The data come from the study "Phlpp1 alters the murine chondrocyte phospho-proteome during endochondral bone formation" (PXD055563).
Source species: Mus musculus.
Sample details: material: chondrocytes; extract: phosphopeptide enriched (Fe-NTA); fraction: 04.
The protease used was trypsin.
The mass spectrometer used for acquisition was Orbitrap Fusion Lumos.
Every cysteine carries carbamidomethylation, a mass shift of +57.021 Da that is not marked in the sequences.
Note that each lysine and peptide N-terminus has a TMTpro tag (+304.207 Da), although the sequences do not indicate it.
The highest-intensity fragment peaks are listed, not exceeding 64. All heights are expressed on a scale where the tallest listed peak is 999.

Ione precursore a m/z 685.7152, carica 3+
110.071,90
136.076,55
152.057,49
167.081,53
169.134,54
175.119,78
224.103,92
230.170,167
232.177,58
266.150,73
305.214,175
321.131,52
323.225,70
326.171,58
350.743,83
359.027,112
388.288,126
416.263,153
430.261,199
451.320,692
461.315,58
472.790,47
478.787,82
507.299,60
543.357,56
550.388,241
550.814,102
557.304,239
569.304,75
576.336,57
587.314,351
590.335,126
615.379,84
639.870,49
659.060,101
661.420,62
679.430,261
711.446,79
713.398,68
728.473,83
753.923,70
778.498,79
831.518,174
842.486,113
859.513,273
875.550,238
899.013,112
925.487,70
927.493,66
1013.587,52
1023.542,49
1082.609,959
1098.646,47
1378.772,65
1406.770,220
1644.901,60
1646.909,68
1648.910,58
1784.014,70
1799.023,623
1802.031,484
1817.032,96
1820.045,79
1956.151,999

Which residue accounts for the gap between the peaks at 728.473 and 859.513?
It works out to 131.040, which fits methionine (M) (residue mass 131.040).

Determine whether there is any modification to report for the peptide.
Yes, record phosphorylation on S8.

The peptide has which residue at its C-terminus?
Lysine [K].

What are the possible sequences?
{"RVPAMPGS(+79.97)PVEVK": 0.99}

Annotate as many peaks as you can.
1082.609 = b8-H3PO4, 451.320 = y1, 859.513 = b5, 679.430 = y3, 550.388 = y2, 875.550 = y5, 430.261 = b5++, 305.214 = intact tag, 831.518 = a5, 590.335 = b9-H3PO4++, 842.486 = b5-NH3, 728.473 = b4, 478.787 = b6++, 711.446 = b4-NH3, 778.498 = y4, 753.923 = b12-H3PO4++, 661.420 = y3-H2O, 507.299 = b7++, 461.315 = b1, 326.171 = int. PVE, 543.357 = b2-NH3, 1013.587 = b7, 639.870 = b10-H3PO4++, 1098.646 = y8-H3PO4, 472.790 = y6-H3PO4++

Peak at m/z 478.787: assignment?
Peak at m/z 478.787, assigned b6++: the first 6 residues (RVPAMP), charge 2+.